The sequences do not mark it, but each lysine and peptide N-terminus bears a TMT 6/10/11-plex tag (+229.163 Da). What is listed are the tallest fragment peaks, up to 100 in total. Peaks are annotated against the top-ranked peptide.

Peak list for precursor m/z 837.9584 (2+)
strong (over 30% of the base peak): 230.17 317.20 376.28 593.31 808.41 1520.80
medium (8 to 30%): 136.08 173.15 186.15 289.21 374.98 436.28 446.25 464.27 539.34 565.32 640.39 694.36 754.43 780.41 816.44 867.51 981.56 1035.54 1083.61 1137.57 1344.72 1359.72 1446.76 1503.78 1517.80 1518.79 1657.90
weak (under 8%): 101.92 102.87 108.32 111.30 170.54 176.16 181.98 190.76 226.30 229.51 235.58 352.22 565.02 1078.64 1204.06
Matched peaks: immonium Y at 136.08, whole tag at 230.17, a1 at 289.21, b1 at 317.20, y1 at 376.28, a2 at 436.28, b2 at 464.27, y2 at 539.34, a3 at 565.32, b3 at 593.31, y3 at 640.39, b4 at 694.36, y4 at 754.43, a5 at 780.41, b5 at 808.41, y5 at 867.51, y6 at 981.56, b7 at 1035.54
Best hit: SFETNLNTYK (confidence 0.99)
Modifications: only the fixed ones
Molecular formula: C70[13C]8H121N15[15N]2O23
Error: -0.5 ppm
Backbone bonds with an ion: 9 of 9
Neutral mass: 1673.902 Da
Residues whose order the peaks leave open: none

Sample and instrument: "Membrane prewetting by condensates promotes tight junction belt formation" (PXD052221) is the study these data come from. The sample was taken from Canis lupus familiaris. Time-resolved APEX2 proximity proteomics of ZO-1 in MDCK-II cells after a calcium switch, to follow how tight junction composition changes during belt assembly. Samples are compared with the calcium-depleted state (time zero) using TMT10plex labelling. Experimental condition: strain: MDCK-II. Proteolytic enzyme: trypsin. Instrument: Orbitrap Fusion Lumos.